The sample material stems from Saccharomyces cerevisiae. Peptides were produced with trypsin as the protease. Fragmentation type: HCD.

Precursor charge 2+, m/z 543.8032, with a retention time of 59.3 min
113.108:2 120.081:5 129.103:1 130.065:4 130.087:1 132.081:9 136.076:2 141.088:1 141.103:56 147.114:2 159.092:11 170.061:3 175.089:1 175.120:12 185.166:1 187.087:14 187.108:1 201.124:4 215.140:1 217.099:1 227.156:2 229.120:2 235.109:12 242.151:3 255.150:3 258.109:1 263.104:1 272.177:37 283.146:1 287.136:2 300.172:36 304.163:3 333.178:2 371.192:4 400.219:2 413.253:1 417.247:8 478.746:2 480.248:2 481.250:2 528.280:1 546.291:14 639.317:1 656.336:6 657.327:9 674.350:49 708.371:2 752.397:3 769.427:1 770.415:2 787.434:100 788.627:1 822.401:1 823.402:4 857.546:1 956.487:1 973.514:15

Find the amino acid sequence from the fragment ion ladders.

With a charge of 2+, the precursor at m/z 543.8032 amounts to 1085.592 Da as a neutral molecule.

y-ion ladder, read starting at the C-terminus, from H2O plus a proton (19.018):
y1 175.120: +156.102 = R
y2 304.163: +129.043 = E
y3 417.247: +113.084 = L/I
y4 546.291: +129.044 = E
y5 674.350: +128.059 = Q
y6 787.434: +113.084 = L/I
y7 973.514: +186.080 = W
From the last y ion to the intact peptide (MH+): 113.09 = L/I

b series, read from the N-terminus, beginning at a proton (1.007):
b2 300.172: +299.165 = possibly L/I + W
b3 413.253: +113.081 = L/I

The spectrum matches LWIQELER, whose calculated mass is 1085.587 Da. The masses do not tell L from I, so that choice is not read from the ladders.

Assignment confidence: 99%
Assignments:
y1+ 175.12
y2+ 304.16
y3+ 417.25
y4+ 546.29
y5+ 674.35
y6+ 787.43
y7+ 973.51
b2+ 300.17
b3+ 413.25
y2-NH3+ 287.14
y3-NH3+ 400.22
y4-H2O+ 528.28
y5-H2O+ 656.34
y5-NH3+ 657.33
y6-H2O+ 769.43
y6-NH3+ 770.42
y7-NH3+ 956.49
y7-NH3++ 478.75
a2+ 272.18
IQ internal 242.15
QE internal 258.11
IQE internal 371.19
Imm-W 159.09